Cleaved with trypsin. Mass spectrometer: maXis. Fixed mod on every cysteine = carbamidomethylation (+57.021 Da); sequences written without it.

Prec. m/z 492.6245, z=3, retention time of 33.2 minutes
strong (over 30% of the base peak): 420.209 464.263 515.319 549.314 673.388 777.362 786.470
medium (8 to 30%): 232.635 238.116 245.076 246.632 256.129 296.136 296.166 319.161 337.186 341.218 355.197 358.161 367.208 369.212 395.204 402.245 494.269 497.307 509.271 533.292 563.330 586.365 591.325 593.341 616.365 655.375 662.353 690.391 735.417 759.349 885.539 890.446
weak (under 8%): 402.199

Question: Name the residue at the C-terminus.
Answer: Lysine, written K.

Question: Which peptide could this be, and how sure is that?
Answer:
1) PVSAHVVIGTPGTLK (firm, 99%)

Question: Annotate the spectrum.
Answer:
m/z 246.632: b5++
m/z 256.129: internal GTP
m/z 296.136: internal SAH
m/z 296.166: b6++
m/z 337.186: b4-H2O
m/z 355.197: b4
m/z 369.212: internal IGTP
m/z 395.204: internal VSAH
m/z 402.245: b8++
m/z 497.307: y5-H2O
m/z 515.319: y5
m/z 549.314: b12-H2O++
m/z 563.330: a6
m/z 591.325: b6
m/z 616.365: y6
m/z 655.375: y7-H2O
m/z 673.388: y7
m/z 690.391: b7
m/z 786.470: y8
m/z 885.539: y9